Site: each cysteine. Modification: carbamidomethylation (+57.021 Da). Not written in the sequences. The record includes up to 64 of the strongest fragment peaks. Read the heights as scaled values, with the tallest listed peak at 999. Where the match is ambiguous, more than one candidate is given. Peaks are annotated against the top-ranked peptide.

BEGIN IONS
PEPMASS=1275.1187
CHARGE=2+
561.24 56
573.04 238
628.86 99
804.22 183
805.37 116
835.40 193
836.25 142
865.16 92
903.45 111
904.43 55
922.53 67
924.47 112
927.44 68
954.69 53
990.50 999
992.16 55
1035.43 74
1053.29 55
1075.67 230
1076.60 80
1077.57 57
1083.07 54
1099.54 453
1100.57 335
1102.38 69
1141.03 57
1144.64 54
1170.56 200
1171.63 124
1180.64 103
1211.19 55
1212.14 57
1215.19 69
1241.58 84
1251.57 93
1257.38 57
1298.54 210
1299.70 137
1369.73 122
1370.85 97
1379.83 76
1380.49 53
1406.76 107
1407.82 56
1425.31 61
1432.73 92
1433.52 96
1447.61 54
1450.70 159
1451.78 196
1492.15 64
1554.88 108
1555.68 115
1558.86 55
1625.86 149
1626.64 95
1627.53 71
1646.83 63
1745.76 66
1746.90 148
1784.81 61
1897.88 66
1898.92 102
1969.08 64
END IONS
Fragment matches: 1099.54 y11, 1100.57 y11 13C, 1298.54 y14, 1170.56 y12, 835.40 b12-H2O, 804.22 y8, 1450.70 b21, 1625.86 y19, 1299.70 y14 13C, 1171.63 y12 13C, 1369.73 y15, 805.37 y8 13C, 924.47 b13, 903.45 y9, 1554.88 y18, 1180.64 b17, 1370.85 y15 13C, 1251.57 b18, 1432.73 b21-H2O, 1241.58 y13, 1379.83 b20, 1745.76 b24, 1897.88 y23, 1969.08 y24, 1646.83 b23, 1784.81 b25-H2O, 561.24 y5, 904.43 y9 13C
Sequence: VGGGPAAAAGGSAAGGAAGAAPVVGADEGAER
Estimated probability: 90%
PTMs: none
Precursor error: -1.5 ppm
Matched intensity: 48%
Cleavages seen: 12 of 31
Protein: Peptidase S59 domain-containing protein (CHLRE_02g086887v5, A0A2K3E0Z7)
Protein positions: 2219-2250
Taxon: Chlamydomonas reinhardtii
Precursor neutral mass: 2548.223 Da
Residues whose order the peaks leave open: V1-A8, G10-A13, G15-A17, P22-V23, G25-D27, E28-R32

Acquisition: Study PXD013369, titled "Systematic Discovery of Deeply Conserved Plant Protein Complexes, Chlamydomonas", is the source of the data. Sample origin: Chlamydomonas reinhardtii. The sample: run type: fraction series; strain: UTEX 2337 (cell wall-less); material: whole cells; extract: nuclear extract (CelLytic PN kit); method: size exclusion fractionation (BioSep-SEC-s4000), Orbitrap Fusion; fraction: 14. Digest: trypsin. Fragment masses are of low resolution, good to about 0.5 m/z.